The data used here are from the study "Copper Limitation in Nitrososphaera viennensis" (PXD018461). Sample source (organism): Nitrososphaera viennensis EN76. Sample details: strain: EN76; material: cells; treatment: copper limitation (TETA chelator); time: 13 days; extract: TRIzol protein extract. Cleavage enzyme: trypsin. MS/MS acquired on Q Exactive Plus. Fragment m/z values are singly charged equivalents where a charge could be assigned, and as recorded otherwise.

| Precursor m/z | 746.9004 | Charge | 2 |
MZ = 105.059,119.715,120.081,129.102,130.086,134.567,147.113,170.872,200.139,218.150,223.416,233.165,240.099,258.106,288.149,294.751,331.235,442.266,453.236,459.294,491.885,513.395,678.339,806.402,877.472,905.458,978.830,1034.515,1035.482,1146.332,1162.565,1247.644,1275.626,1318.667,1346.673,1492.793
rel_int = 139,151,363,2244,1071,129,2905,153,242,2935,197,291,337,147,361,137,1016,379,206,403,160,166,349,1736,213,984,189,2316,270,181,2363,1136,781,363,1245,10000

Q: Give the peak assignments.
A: 147.113 y1 +K, 218.150 y2 +A, 331.235 y3 +L, 459.294 y4 +Q, 288.149 b2 +MR, 678.339 b6, 806.402 b7 +Q, 905.458 b8 +V, 453.236 b8(2+), 1034.515 b9 +E, 1162.565 b10 +Q, 1346.673 b12 +LA, 129.102 y1-18, 130.086 y1-17, 200.139 y2-18, 442.266 y4-17, 877.472 a8, 1492.793 precursor, 240.099 internal EQ-18, 258.106 internal EQ, 120.081 imm(F)

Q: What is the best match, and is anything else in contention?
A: MRFTAAQVEQLAK
Estimated probability: 0.99
Other candidates: none close

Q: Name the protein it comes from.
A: Adenosine 5'-phosphosulfate reductase (NVIE_012560, A0A060HFV9), residues 3 to 15.

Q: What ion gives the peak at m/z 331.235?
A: It is y3 at m/z 331.235: the last 3 residues (LAK), charge 1+.